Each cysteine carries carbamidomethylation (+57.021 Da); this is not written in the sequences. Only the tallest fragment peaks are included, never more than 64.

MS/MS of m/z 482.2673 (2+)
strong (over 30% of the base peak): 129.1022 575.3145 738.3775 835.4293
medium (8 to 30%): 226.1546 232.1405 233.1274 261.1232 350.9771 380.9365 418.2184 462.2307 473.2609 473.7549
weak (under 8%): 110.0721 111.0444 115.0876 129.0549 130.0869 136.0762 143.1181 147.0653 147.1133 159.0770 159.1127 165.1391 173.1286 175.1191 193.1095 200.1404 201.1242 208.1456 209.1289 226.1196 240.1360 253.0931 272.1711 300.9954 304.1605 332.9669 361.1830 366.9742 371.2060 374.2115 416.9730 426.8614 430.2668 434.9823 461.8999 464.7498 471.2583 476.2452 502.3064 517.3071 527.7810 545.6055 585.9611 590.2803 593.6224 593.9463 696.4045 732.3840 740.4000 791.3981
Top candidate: KPYITEGR
Estimated confidence: near certain
Other possibilities: none in contention
Modified residues: none
Calculated mass: 962.5185 Da
Error: +1.6 ppm
Intensity explained: 72%
Cleavages seen: 7 of 7
Protein match: Oxidoreductase NAD-binding domain-containing protein 1 (OXNAD1, Q96HP4)
Residues: 257-264
Neutral mass: 962.520 Da
Residues the ladder does not order: none
Fragment annotation:
Imm-Y 136.0762
y1 175.1191
b2-H2O 208.1456
b2-NH3 209.1289
b2 226.1546
y2 232.1405
internal PY-CO 233.1274
internal PY 261.1232
y3 361.1830
b3-H2O 371.2060
y7++ 418.2184
y4 462.2307
parent-H2O++ 473.2609
parent-NH3++ 473.7549
b4 502.3064
y5 575.3145
y6 738.3775
y7 835.4293

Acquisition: The material is from Homo sapiens. Fragmentation = HCD.